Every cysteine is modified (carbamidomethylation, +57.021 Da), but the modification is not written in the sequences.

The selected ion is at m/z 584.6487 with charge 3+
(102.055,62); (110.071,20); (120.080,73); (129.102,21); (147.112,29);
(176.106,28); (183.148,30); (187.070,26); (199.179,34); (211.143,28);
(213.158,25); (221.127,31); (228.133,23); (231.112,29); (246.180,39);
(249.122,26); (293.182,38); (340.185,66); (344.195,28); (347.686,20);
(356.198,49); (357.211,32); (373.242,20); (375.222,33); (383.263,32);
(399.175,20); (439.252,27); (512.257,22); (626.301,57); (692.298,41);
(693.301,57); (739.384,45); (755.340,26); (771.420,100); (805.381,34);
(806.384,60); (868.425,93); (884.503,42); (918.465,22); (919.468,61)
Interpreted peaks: 771.420 -> y7, 868.425 -> b7, 120.080 -> immonium F, 340.185 -> internal-EPI, 102.055 -> immonium E, 626.301 -> b5, 739.384 -> b6, 884.503 -> y8, 246.180 -> y2, 293.182 -> y5^2, 375.222 -> y3, 357.211 -> y3-H2O, 183.148 -> internal-PI-CO, 147.112 -> y1, 211.143 -> internal-PI, 439.252 -> internal-PIEV, 187.070 -> internal-GE, 228.133 -> b2, 512.257 -> b4, 129.102 -> y1-H2O, 399.175 -> internal-NFH, 110.071 -> immonium H
First choice: LNFHNIEIGEPIEVK
Confidence: 99%
Mods: none | Elemental formula: C80H126N20O24 | Error: -0.6 ppm | Matched intensity: 60% | Bond coverage: 10 of 14 | From protein: Proteasome subunit beta (LOC116299225, A0A6P8I584) | Location: 91-105 | Termini: one end was not made by the enzyme | Residues whose order the peaks leave open: L1-N2, F3-H4, G9-E10, P11-I12

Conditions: The material is from Actinia fragacea. The sample: extract: SDT buffer protein extract, trypsin digest. The digesting enzyme was trypsin. Measured on Q Exactive HF.